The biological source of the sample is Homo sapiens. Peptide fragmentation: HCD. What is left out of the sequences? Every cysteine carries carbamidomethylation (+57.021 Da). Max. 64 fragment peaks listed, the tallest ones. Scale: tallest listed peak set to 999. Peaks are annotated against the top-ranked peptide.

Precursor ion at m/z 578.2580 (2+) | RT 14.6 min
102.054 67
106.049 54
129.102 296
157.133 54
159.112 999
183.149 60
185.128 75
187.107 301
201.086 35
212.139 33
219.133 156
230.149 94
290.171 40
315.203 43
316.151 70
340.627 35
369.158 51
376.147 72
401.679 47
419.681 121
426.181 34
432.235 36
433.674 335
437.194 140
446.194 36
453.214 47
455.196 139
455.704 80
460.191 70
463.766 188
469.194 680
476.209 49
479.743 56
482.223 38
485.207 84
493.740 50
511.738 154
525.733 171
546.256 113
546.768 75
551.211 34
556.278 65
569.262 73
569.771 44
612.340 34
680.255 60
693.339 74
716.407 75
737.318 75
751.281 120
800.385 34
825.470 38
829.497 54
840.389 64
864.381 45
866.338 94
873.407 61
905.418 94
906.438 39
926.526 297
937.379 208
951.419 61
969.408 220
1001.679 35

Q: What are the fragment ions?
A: {"imm(E)": 102.054, "y1": 106.049, "internal AL-CO": 157.133, "a2": 159.112, "internal AL": 185.128, "b2": 187.107, "internal EA": 201.086, "y2": 219.133, "y3": 290.171, "b3": 316.151, "b6 2+": 369.158, "b7 2+": 433.674, "b8-H2O 2+": 460.191, "b8 2+": 469.194, "y8-H2O 2+": 476.209, "y8 2+": 485.207, "b9 2+": 525.733, "precursor-CH4SO 2+": 546.256, "y5": 556.278, "precursor-H2O 2+": 569.262, "y6": 693.339, "b7": 866.338, "b8": 937.379, "y8": 969.408}

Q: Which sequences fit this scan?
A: SVEM[Oxidation]HHEALS
Estimated confidence: almost certain
Close rivals: none found

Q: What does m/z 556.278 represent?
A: For m/z 556.278, the assignment is y5: the last 5 residues (HEALS), charge 1+.